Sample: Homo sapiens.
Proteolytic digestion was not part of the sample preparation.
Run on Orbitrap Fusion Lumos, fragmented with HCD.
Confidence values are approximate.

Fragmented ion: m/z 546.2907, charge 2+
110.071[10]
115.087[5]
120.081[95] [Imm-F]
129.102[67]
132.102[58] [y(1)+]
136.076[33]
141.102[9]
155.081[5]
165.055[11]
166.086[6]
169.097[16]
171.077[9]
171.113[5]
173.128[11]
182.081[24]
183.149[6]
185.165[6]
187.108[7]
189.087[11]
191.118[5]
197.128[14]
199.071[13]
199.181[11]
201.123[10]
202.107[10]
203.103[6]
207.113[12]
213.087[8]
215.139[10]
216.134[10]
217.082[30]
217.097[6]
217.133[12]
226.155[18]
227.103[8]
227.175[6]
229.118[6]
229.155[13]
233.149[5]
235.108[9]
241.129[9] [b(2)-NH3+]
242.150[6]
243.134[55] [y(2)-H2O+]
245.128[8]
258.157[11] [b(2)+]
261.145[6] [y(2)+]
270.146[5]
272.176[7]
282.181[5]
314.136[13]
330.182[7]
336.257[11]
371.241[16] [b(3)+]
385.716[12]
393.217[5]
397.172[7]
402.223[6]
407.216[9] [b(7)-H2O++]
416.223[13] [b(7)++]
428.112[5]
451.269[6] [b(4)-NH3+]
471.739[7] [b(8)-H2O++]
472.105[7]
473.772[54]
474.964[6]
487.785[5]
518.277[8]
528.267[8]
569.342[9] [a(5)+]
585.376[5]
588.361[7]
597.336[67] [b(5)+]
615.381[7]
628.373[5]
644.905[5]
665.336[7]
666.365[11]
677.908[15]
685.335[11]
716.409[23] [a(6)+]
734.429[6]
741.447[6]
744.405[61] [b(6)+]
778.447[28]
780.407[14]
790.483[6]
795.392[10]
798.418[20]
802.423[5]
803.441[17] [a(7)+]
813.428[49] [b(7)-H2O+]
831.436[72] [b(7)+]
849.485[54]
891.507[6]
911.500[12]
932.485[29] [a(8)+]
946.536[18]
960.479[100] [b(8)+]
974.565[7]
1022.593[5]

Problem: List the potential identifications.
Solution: TRLPEFSEL [0.99]

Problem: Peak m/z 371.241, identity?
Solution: At m/z 371.241: b(3)+, corresponding to the first 3 residues (TRL), charge 1+.

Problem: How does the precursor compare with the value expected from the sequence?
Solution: The calculated m/z equals 546.2902; accordingly, the error equals +0.9 ppm.